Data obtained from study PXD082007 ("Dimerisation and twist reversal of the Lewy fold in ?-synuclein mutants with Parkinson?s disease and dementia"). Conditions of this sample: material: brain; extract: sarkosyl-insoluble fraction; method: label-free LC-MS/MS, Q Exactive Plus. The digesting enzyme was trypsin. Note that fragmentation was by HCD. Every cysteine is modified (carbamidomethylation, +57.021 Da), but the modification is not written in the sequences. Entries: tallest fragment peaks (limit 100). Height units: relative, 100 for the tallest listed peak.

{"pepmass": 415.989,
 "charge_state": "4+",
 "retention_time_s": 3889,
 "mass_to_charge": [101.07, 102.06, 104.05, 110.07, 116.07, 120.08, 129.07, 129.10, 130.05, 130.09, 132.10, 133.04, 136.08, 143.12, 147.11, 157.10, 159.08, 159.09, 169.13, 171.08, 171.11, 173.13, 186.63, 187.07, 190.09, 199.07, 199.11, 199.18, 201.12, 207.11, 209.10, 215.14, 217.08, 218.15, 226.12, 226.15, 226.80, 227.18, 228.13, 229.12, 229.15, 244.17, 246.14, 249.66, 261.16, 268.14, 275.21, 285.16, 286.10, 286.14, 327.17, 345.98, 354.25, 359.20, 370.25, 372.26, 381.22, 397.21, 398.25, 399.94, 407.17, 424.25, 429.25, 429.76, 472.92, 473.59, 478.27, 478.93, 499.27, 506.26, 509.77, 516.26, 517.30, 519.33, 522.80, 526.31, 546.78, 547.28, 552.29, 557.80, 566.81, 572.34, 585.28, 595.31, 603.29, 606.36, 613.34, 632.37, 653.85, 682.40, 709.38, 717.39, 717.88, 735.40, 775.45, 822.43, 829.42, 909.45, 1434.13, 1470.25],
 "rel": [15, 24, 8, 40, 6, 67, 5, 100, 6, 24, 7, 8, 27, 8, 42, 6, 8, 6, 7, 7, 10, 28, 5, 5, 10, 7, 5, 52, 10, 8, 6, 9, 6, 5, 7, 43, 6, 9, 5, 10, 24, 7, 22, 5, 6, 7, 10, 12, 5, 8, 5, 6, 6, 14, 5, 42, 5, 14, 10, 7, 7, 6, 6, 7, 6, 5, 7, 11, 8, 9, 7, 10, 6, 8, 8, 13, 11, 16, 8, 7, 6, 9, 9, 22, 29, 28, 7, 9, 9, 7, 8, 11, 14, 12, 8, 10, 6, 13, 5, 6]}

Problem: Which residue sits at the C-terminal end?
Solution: K = lysine.

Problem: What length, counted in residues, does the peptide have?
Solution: It contains 14 residues.

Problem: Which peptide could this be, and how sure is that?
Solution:
  LLQRIQSSESFPKK	almost certain, 99%

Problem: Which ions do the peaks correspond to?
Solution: {"147.11": "y1", "275.21": "y2", "372.26": "y3", "186.63": "y3^2", "519.33": "y4", "606.36": "y5", "735.40": "y6", "822.43": "y7", "909.45": "y8", "653.85": "y11^2", "717.88": "y12^2", "478.93": "y12^3", "227.18": "b2", "129.10": "y1-H2O", "130.09": "y1-NH3", "354.25": "y3-H2O", "717.39": "y6-H2O", "359.20": "y6-H2O^2", "566.81": "y10-H2O^2", "709.38": "y12-NH3^2", "199.18": "a2", "398.25": "int(LQR)", "526.31": "int(QRIQ)", "101.07": "imm. Q", "102.06": "imm. E", "120.08": "imm. F"}

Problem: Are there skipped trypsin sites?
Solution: 2, namely after R4 and K13.